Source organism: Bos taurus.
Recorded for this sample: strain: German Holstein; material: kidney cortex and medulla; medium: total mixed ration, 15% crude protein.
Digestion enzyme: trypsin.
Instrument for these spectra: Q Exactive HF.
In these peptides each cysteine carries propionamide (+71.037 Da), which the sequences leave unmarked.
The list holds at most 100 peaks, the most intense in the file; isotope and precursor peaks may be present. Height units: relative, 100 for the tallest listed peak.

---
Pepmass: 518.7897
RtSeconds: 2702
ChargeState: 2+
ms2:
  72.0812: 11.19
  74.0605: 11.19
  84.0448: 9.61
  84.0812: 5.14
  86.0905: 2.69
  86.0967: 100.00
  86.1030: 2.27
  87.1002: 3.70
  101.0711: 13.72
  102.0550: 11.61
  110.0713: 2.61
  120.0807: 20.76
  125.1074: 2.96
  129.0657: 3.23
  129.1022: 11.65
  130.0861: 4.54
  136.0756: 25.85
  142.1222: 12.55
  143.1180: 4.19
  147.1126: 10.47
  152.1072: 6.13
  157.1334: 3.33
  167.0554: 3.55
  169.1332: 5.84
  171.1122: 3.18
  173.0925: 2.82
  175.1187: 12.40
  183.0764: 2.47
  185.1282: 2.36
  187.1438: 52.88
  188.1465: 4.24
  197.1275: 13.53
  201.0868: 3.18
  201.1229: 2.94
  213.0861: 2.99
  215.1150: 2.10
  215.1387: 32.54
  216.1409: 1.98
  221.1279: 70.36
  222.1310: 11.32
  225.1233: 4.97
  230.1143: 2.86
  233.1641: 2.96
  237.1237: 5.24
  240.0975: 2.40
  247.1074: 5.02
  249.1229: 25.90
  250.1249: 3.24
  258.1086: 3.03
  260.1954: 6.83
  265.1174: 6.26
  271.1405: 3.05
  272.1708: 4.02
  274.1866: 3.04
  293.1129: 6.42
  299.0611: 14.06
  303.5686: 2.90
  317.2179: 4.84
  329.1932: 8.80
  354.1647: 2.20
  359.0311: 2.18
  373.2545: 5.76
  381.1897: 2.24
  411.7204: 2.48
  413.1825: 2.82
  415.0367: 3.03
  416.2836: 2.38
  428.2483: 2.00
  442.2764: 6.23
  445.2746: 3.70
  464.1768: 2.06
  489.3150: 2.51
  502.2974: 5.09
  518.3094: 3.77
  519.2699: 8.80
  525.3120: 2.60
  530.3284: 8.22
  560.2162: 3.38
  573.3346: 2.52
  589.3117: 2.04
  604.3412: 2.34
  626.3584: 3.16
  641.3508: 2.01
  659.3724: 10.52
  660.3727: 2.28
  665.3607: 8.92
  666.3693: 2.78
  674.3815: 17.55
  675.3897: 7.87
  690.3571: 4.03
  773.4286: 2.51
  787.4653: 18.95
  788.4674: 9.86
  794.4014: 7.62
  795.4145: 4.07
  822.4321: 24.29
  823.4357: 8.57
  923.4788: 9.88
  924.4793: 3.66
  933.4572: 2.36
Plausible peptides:
* LTYENGVLK	99%
Calculated monoisotopic mass: 1035.5601 Da | Mass error: +4.6 ppm | Intensity explained: 46% | Bonds covered: 7 of 8 | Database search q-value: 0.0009 | Observed mass: 1035.565 Da
Fragment assignments:
72.08: imm. V
74.06: imm. T
84.04: imm. E-H2O
84.08: imm. K-NH3
86.10: imm. L/I
87.10: imm. L/I M+1
102.06: imm. E
129.10: y1-H2O
130.09: y1-NH3
136.08: imm. Y
147.11: y1
187.14: a2
188.15: a2 M+1
197.13: b2-H2O
215.14: b2
216.14: b2 M+1
260.20: y2
271.14: int(NGV)
411.72: y7²⁺
416.28: y4
464.18: int(YENG)
530.33: y5
659.37: y6
660.37: y6 M+1
822.43: y7
823.44: y7 M+1
923.48: y8
924.48: y8 M+1
Probably co-isolated: EAFTM[Oxidation]IGPR [z=2] - y1 175.12, b2 201.09, y2 272.17, y3 329.19, y4 442.28, y5 589.31, y6 690.36